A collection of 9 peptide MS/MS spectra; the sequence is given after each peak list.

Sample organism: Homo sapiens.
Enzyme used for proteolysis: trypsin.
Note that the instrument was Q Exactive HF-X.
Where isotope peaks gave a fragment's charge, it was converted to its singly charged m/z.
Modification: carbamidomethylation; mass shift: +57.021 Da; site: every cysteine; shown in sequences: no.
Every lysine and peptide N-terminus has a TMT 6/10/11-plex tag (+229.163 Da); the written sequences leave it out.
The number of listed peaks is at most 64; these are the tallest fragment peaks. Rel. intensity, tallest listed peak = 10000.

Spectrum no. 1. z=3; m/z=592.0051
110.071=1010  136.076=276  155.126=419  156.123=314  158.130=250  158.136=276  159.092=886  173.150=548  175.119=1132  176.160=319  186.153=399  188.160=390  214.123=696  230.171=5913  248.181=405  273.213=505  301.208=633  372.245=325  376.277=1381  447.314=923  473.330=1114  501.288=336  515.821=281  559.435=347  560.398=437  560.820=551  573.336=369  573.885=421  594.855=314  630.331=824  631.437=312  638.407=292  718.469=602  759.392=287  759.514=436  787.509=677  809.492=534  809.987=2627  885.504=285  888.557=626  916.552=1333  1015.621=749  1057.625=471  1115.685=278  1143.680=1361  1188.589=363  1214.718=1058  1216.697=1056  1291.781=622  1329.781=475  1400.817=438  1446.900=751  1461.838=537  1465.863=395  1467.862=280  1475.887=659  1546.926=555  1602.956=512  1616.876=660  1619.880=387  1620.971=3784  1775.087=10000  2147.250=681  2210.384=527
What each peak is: 159.092 [Imm-W] | 175.119 [y1] | 230.171 [cleaved tag] | 559.435 [a1] | 759.392 [y6] | 759.514 [a3] | 787.509 [b3] | 888.557 [a4] | 916.552 [b4] | 1015.621 [b5] | 1115.685 [a6] | 1143.680 [b6] | 1214.718 [b7]
Top hit: KAEEVQAWAQR - almost certain, 99%
Modified residues: only the fixed ones
Matched intensity: 27%
Residues whose order the peaks leave open: K1-E3, W8-Q10

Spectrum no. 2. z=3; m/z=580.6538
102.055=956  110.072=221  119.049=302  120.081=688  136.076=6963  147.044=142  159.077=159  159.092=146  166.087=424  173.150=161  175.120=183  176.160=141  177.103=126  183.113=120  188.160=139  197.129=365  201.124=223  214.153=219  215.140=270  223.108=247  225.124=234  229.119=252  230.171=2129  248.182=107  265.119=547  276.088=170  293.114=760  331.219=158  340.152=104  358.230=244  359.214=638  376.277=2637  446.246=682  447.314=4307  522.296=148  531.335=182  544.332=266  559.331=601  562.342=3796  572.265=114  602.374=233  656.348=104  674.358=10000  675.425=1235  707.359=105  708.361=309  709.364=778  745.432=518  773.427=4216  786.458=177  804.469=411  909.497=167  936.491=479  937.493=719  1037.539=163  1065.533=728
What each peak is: 102.055 [Imm-E] | 136.076 [Imm-Y] | 183.113 [internal-SL-H2O] | 201.124 [internal-SL] | 229.119 [internal-LD] | 230.171 [cleaved tag] | 265.119 [internal-YE-CO] | 293.114 [internal-YE] | 331.219 [a1] | 359.214 [b1] | 376.277 [y1] | 446.246 [b2] | 447.314 [y2] | 531.335 [a3] | 544.332 [y3-H2O] | 559.331 [b3] | 562.342 [y3] | 656.348 [b4-H2O] | 674.358 [b4] | 675.425 [y4] | 745.432 [a5] | 773.427 [b5] | 786.458 [y5-H2O] | 804.469 [y5] | 936.491 [b6] | 1037.539 [a7] | 1065.533 [b7]
Top hit: ESLDVYELDAK - almost certain, 99%
Modified residues: only the fixed ones
Matched intensity: 85%
Residues whose order the peaks leave open: none

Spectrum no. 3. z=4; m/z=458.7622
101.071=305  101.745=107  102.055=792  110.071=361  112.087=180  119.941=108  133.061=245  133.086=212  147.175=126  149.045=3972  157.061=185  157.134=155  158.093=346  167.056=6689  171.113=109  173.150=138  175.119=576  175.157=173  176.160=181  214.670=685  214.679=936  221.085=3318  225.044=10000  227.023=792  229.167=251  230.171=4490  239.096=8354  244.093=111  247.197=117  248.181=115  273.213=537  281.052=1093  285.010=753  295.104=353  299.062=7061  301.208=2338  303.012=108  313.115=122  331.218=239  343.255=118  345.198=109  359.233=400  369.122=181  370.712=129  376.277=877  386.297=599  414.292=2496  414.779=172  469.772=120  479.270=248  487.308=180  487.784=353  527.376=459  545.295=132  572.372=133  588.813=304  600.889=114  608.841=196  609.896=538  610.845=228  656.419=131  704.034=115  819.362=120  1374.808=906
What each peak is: 101.071 [Imm-Q] | 102.055 [Imm-E] | 112.087 [Imm-R-NH3] | 230.171 [cleaved tag] | 273.213 [a1] | 301.208 [b1] | 359.233 [y4++] | 376.277 [y1] | 386.297 [a2] | 414.292 [b2] | 479.270 [y6-NH3++] | 487.784 [y6++] | 527.376 [b3] | 545.295 [y7++] | 572.372 [y3-NH3] | 588.813 [y8++] | 656.419 [b4]
Top hit: AIIESDQEQGRK - highly likely, 90%
Modified residues: only the fixed ones
Matched intensity: 22%
Residues whose order the peaks leave open: Q7-E8, Q9-R11

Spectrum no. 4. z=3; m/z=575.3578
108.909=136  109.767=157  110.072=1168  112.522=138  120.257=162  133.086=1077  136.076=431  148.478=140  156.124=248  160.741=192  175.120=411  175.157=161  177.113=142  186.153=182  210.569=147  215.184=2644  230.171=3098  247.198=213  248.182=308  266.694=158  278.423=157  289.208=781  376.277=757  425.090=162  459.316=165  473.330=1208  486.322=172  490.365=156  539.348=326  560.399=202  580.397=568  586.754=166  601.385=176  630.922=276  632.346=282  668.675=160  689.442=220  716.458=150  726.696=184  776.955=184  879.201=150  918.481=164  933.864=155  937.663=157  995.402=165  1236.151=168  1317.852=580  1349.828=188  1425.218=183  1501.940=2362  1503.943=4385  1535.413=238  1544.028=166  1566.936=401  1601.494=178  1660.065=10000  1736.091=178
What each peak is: 230.171 [cleaved tag] | 289.208 [a1] | 376.277 [y1] | 560.399 [y3] | 580.397 [y6++] | 630.922 [y7++] | 689.442 [y4]
Top hit: SM[Oxidation]TLKEAIK - highly likely, 90%
Modified residues: oxidation on M2
Matched intensity: 16%
Residues whose order the peaks leave open: S1-M2, L4-K5, A7-I8

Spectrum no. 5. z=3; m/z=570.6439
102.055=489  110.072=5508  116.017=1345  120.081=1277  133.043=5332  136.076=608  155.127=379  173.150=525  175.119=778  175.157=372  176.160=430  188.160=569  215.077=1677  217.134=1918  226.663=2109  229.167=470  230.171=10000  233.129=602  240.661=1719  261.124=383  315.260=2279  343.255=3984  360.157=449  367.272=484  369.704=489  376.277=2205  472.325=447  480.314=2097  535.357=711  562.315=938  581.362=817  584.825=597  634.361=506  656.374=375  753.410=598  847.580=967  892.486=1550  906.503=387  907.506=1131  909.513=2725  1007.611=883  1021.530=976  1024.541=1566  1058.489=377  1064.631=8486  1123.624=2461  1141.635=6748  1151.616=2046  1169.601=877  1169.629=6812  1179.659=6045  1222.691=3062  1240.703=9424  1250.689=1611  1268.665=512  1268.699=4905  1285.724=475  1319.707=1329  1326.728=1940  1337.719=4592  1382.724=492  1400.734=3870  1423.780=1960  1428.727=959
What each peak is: 102.055 [Imm-E] | 110.072 [Imm-H] | 120.081 [Imm-F] | 175.119 [y1] | 230.171 [cleaved tag] | 240.661 [b2++] | 315.260 [a1] | 343.255 [b1] | 369.704 [b4++] | 472.325 [y4] | 480.314 [b2] | 581.362 [a3]
Top hit: IHEEFSEHALLR - highly likely, 90%
Modified residues: only the fixed ones
Matched intensity: 23%
Residues whose order the peaks leave open: F5-H8, A9-L11

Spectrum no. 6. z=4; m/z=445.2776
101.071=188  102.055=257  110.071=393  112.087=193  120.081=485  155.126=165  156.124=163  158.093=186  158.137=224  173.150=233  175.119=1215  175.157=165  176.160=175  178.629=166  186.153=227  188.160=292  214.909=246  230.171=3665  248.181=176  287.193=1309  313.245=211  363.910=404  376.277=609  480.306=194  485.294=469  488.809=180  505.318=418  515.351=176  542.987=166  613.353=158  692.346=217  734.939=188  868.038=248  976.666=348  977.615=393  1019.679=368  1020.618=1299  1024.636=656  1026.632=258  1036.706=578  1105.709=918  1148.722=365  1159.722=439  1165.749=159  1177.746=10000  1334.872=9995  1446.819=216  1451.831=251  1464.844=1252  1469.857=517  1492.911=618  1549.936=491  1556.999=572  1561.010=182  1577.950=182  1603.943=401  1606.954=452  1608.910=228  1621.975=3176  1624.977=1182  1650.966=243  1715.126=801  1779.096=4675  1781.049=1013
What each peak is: 101.071 [Imm-Q] | 102.055 [Imm-E] | 112.087 [Imm-R-NH3] | 120.081 [Imm-F] | 158.093 [y1-NH3] | 175.119 [y1] | 230.171 [cleaved tag] | 287.193 [b1] | 485.294 [b3] | 515.351 [y2-NH3] | 613.353 [b4] | 1019.679 [y4-NH3] | 1036.706 [y4] | 1148.722 [y5-NH3] | 1165.749 [y5]
Top hit: GPTQEFKKR - highly likely, 90%
Modified residues: only the fixed ones
Matched intensity: 17%
Residues whose order the peaks leave open: P2-T3, F6-K8

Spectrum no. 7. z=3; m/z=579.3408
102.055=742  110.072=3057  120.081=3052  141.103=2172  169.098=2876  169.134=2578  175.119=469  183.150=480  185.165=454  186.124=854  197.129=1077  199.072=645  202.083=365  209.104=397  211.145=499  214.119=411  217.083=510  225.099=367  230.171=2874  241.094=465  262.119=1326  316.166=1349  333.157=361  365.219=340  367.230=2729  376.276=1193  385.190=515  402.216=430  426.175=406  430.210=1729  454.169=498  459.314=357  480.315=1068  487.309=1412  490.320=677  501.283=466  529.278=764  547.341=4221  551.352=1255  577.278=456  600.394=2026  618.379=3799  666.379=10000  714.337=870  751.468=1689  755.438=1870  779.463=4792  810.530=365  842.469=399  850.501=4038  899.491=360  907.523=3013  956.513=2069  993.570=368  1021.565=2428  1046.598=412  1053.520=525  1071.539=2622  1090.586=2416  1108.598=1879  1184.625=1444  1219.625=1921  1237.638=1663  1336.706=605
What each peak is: 102.055 [Imm-E] | 110.072 [Imm-H] | 175.119 [y1] | 230.171 [cleaved tag] | 459.314 [a3] | 487.309 [b3] | 577.278 [y4] | 600.394 [b4] | 714.337 [y5] | 810.530 [b6] | 1021.565 [y8-H2O]
Top hit: SGILPILVHCLER - highly likely, 90%
Modified residues: only the fixed ones
Matched intensity: 15%
Residues whose order the peaks leave open: S1-I3, P5-I6, L7-V8, C10-E12

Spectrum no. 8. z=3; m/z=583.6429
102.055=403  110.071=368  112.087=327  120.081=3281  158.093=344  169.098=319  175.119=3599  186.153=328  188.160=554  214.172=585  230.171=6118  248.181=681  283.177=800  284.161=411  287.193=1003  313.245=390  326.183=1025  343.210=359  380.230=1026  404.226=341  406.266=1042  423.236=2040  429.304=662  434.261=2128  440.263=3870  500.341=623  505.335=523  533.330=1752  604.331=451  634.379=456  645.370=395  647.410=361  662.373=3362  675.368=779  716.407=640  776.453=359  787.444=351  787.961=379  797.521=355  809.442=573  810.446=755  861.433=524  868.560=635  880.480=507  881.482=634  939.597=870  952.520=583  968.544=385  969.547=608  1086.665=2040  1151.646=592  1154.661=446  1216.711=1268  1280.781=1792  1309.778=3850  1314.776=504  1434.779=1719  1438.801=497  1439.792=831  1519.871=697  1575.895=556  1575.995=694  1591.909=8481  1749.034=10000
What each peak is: 112.087 [Imm-R-NH3] | 158.093 [y1-NH3] | 175.119 [y1] | 230.171 [cleaved tag] | 404.226 [y3] | 604.331 [b3] | 645.370 [y5] | 675.368 [b4] | 716.407 [y6] | 787.444 [y7] | 861.433 [b6]
Top hit: SWTAADTAAQITQR - highly likely, 90%
Modified residues: only the fixed ones
Matched intensity: 17%
Residues whose order the peaks leave open: S1-T3, A5-D6, Q10-I11, T12-Q13

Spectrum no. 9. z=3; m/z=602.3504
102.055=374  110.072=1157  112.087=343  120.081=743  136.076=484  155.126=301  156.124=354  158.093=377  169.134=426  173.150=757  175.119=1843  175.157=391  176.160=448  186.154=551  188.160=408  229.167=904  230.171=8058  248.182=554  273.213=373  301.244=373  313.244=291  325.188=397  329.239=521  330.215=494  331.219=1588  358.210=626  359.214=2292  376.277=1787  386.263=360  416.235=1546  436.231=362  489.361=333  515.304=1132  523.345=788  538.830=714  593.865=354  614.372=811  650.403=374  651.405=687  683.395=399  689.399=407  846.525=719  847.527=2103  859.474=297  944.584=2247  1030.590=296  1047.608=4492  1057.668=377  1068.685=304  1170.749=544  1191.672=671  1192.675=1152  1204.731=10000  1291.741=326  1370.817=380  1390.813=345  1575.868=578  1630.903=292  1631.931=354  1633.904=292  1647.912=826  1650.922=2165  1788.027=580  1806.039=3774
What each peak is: 102.055 [Imm-E] | 112.087 [Imm-R-NH3] | 120.081 [Imm-F] | 158.093 [y1-NH3] | 175.119 [y1] | 230.171 [cleaved tag] | 273.213 [a1] | 416.235 [b2] | 436.231 [y3] | 515.304 [b3] | 614.372 [b4] | 1068.685 [b6] | 1191.672 [y8]
Top hit: ADVVPKTAENFR - highly likely, 90%
Modified residues: only the fixed ones
Matched intensity: 25%
Residues whose order the peaks leave open: A1-D2, P5-K6, T7-E9, N10-F11